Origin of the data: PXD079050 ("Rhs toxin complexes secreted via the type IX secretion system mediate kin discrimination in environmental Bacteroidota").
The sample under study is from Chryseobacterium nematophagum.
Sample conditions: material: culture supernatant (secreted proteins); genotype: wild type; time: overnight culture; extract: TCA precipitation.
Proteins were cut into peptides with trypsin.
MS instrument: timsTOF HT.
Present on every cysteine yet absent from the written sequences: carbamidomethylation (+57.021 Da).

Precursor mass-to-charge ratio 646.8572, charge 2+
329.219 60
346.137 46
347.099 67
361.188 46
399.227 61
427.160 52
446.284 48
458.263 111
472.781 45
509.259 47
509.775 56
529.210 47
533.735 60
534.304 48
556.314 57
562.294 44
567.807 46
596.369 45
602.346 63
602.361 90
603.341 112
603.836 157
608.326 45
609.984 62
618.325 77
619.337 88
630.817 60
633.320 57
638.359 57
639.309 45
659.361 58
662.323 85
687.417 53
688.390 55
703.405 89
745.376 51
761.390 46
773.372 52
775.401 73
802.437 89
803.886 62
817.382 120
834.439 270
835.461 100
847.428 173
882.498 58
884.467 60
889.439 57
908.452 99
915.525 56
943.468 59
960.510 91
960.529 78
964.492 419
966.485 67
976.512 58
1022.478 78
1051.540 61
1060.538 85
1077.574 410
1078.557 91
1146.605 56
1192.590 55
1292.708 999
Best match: SKIEFNQLWK (prob. 99%)
PTMs: none | Chemical formula: C61H93N15O16 | Calculated monoisotopic mass: 1291.6925 Da | Precursor mass error: +5.7 ppm | Intensity explained: 44% | Bond coverage: 8 of 9 | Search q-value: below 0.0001 | Organism: Chryseobacterium nematophagum | Neutral mass: 1291.700 Da | Order not fixed by the main ion series: N6-Q7
Peak annotations:
b3	329.219
y3	446.284
b4	458.263
y9++	603.341
y5	688.390
y6	835.461
b7	847.428
b8	960.510
y7	964.492
y8-NH3	1060.538
y8	1077.574
b9	1146.605
p	1292.708